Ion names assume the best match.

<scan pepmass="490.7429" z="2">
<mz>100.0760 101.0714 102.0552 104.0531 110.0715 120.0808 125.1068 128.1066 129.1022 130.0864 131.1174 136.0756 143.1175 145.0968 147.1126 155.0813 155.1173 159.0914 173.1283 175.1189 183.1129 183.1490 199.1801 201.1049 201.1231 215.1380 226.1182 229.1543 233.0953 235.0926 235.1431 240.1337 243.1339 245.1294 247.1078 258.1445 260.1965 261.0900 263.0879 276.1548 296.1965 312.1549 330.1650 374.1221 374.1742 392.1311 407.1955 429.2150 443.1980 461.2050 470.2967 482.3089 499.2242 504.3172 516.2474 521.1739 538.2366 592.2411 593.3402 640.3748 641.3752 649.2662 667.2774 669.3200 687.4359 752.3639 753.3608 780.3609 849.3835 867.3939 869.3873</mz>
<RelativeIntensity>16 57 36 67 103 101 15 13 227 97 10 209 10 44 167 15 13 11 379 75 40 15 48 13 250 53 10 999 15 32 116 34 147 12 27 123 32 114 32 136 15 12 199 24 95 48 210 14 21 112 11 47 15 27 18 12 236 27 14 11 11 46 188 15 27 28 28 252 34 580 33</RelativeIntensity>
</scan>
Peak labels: 147.11 y(1) +K; 276.15 y(2) +E; 407.20 y(3) +M; 538.24 y(4) +M; 667.28 y(5) +E; 780.36 y(6) +L; 867.39 y(7) +S; 201.12 b(2) +IS; 129.10 y(1)-H2O; 130.09 y(1)-NH3; 258.14 y(2)-H2O; 649.27 y(5)-H2O; 849.38 y(7)-H2O; 183.11 b(2)-H2O; 296.20 b(3)-H2O; 173.13 a(2); 215.14 LE-CO internal; 233.10 EM-CO internal; 235.09 MM-CO internal; 243.13 LE internal; 261.09 EM internal; 263.09 MM internal; 312.15 SLE-H2O internal; 330.17 SLE internal; 374.12 EMM-H2O internal; 374.17 LEM internal; 392.13 EMM internal; 461.21 SLEM internal; 521.17 EMME internal; 102.06 imm(E); 104.05 imm(M)
Leading candidate: ISLEMMEK [near certain]
Molecular formula: C41H73N9O14S2
Calculated monoisotopic mass: 979.4718 Da
Precursor mass error: -0.6 ppm
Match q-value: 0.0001
Source protein: Methenyltetrahydrofolate synthase domain-containing protein (MTHFSD, Q2M296)
Location: 228-235
Organism: Homo sapiens
Residues the ladder does not order: none

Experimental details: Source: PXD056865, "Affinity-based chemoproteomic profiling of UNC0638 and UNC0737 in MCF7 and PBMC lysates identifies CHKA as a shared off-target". organism=Homo sapiens. Proteolysis: trypsin. Measured on Q Exactive. Fragments with a clear isotope pattern were recalculated as singly charged ions.